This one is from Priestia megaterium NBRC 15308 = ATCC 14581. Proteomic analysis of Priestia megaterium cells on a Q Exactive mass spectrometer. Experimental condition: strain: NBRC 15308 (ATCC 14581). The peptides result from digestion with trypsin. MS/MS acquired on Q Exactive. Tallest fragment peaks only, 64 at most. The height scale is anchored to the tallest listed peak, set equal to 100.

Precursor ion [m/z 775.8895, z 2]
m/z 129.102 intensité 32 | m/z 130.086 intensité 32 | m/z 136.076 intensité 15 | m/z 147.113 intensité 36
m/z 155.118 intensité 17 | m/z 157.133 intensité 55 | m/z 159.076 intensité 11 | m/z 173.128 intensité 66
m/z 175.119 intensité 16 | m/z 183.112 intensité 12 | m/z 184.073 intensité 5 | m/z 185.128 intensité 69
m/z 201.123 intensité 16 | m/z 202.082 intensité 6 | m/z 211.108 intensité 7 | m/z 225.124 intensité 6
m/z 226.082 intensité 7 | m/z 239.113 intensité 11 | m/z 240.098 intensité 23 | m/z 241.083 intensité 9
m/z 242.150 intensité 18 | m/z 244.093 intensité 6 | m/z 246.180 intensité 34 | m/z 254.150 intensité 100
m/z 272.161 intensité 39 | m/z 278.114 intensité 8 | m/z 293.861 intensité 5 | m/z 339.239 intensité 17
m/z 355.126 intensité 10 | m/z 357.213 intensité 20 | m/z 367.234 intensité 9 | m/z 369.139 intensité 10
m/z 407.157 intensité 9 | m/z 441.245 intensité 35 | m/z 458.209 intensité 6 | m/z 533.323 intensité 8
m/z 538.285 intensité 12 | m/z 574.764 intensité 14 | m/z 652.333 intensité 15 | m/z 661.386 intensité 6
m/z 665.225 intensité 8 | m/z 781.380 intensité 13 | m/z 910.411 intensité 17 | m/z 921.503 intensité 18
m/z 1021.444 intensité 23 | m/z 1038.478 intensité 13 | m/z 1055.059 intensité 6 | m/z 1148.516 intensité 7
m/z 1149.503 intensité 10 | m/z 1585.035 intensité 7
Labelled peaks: 147.113: y1 +K | 246.180: y2 +V | 538.285: y4 +YE | 652.333: y5 +N | 781.380: y6 +E | 910.411: y7 +E | 1038.478: y8 +Q | 185.128: b2 +LA | 272.161: b3 +S | 129.102: y1-H2O | 130.086: y1-NH3 | 357.213: y3-H2O | 1021.444: y8-NH3 | 1148.516: y9-H2O | 1149.503: y9-NH3 | 574.764: y9-H2O++ | 254.150: b3-H2O | 367.234: b4-H2O | 157.133: a2 | 159.076: int(AS) | 173.128: int(SI-CO) | 183.112: int(SI-H2O) | 201.123: int(SI) | 226.082: int(EN-H2O) | 242.150: int(IQ) | 244.093: int(EN) | 278.114: int(NY) | 407.157: int(ENY) | 136.076: imm. Y
Shortlist:
1. LASIQQEENYEVK (prob. 99%)
Mods: none; Precursor mass error: +1.3 ppm; Intensity explained: 75%; Cleavages seen: 9 of 12; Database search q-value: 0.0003; Protein match: DUF1798 family protein (BG04_3701, A0A0B6AYH6); Position in protein: 23-35; Precursor neutral mass: 1549.764 Da